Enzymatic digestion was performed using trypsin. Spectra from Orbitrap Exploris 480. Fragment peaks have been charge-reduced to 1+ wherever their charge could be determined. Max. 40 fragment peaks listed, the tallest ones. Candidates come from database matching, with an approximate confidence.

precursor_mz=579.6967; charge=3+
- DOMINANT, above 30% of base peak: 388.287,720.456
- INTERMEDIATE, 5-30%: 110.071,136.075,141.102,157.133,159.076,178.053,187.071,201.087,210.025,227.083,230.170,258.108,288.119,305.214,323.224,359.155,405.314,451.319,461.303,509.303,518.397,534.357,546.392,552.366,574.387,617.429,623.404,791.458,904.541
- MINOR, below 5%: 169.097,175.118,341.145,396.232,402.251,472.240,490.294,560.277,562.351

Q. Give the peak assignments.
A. [(451.319, "y1"), (552.366, "y2"), (623.404, "y3"), (720.456, "y4"), (159.076, "b2"), (288.119, "b3"), (359.155, "b4"), (472.240, "b5"), (904.541, "b6"), (534.357, "y2-H2O"), (341.145, "b4-H2O"), (141.102, "int(PA-CO)"), (169.097, "int(PA)"), (187.071, "int(GE)"), (201.087, "int(EA)"), (258.108, "int(GEA)"), (518.397, "int(IK(tmtpro)-CO)"), (546.392, "int(IK(tmtpro))"), (617.429, "int(AIK(tmtpro))"), (305.214, "tag ion")]

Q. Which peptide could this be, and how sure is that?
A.
* TGEAIK(tmtpro)IPATK(tmtpro), 99%

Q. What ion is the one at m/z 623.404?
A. The ion y3 gives the peak at m/z 623.404; it corresponds to the last 3 residues (ATK), charge 1+.

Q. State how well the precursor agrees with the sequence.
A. Error in ppm: -0.6 (calculated m/z 579.6970).

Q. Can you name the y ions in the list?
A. y1, y2, y3 and y4.

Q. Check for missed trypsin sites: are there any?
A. Yes, 1; the enzyme did not cut after K6.